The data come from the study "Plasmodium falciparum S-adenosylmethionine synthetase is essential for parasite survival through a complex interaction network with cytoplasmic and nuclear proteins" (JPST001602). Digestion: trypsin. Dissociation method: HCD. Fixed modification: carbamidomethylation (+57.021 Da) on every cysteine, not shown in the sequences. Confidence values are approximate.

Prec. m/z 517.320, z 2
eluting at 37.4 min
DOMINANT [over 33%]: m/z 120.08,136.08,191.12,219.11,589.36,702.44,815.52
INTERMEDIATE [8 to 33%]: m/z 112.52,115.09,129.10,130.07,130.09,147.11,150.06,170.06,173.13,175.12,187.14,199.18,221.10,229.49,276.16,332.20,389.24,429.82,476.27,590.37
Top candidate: AFILLSIEK
Reliability: firm
Modifications: none
Theoretical neutral mass: 1032.6219 Da
Share of listed intensity explained: 70%
Bonds covered: 7 of 8
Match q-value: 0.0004
Peak assignments: {"imm F": 120.08, "y1-H2O": 129.10, "y1-NH3": 130.09, "y1": 147.11, "a2": 191.12, "b2": 219.11, "y2": 276.16, "b3": 332.20, "y3": 389.24, "y4": 476.27, "y5": 589.36, "y6": 702.44, "y7": 815.52}